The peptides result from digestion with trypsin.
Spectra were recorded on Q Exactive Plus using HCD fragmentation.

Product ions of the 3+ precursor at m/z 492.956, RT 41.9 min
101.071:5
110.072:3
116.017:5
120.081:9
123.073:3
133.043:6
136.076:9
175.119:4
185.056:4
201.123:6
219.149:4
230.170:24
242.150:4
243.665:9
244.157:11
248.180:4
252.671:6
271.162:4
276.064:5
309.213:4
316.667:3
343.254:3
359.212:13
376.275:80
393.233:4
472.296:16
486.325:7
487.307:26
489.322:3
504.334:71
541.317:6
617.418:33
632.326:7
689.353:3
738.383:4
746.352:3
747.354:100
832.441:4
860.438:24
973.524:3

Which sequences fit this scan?
  [+229.1629]-ELC[+57.0215]DILQK[+229.1629], 99%

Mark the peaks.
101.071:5 [imm(Q)]
110.072:3 [?]
116.017:5 [?]
120.081:9 [?]
123.073:3 [?]
133.043:6 [imm(C(cam))]
136.076:9 [?]
175.119:4 [?]
185.056:4 [?]
201.123:6 [?]
219.149:4 [?]
230.170:24 [intact tag]
242.150:4 [internal-LQ]
243.665:9 [?]
244.157:11 [y2-NH3²⁺]
248.180:4 [?]
252.671:6 [y2²⁺]
271.162:4 [?]
276.064:5 [internal-C[+57.0215]D]
309.213:4 [y3²⁺]
316.667:3 [?]
343.254:3 [?]
359.212:13 [b1]
376.275:80 [y1]
393.233:4 [?]
472.296:16 [b2]
486.325:7 [y2-H2O]
487.307:26 [y2-NH3]
489.322:3 [?]
504.334:71 [y2]
541.317:6 [?]
617.418:33 [y3]
632.326:7 [b3]
689.353:3 [?]
738.383:4 [?]
746.352:3 [?]
747.354:100 [b4]
832.441:4 [a5]
860.438:24 [b5]
973.524:3 [b6]

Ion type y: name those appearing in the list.
y1, y2 and y3.